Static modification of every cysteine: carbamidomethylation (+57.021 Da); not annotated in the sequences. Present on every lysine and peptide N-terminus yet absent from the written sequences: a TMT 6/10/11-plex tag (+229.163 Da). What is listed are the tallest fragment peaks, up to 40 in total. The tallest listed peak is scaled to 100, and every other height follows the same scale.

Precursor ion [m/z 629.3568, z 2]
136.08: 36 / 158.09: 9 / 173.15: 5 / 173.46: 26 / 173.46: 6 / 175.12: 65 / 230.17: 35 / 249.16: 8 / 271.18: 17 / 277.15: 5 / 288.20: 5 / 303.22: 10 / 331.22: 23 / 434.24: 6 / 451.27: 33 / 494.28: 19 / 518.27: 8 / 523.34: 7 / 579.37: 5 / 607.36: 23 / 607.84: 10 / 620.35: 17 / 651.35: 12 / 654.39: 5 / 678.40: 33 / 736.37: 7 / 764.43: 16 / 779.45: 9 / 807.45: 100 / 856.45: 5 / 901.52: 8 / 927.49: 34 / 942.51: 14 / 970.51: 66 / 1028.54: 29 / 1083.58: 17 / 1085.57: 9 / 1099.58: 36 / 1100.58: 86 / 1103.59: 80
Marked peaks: Y immonium = 136.08, y1-NH3 = 158.09, y1 = 175.12, intact tag = 230.17, int YL-CO = 249.16, y2-NH3 = 271.18, int YL = 277.15, y2 = 288.20, a1 = 303.22, b1 = 331.22, y3-NH3 = 434.24, y3 = 451.27, b2 = 494.28, a3 = 579.37, b3 = 607.36, parent-H2O++ = 620.35, y5 = 651.35, b4 = 678.40, y6 = 764.43, a5 = 779.45, b5 = 807.45, y7 = 927.49, a6 = 942.51, b6 = 970.51, b7 = 1083.58
First choice: TYLAEYIR, near certain, 99%
Modifications: only the fixed ones
Monoisotopic mass: 1256.6968 Da
Intensity explained: 65%
Protein match: Dynein axonemal heavy chain 17 (DNAH17, Q9UFH2)
Protein positions: 4105-4112
Organism: Homo sapiens
Residues whose order the peaks leave open: none

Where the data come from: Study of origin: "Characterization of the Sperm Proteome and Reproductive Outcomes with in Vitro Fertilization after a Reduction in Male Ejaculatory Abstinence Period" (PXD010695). Species: Homo sapiens. Proteolysis was carried out with trypsin. Precursors were fragmented using HCD; instrument: Orbitrap Fusion.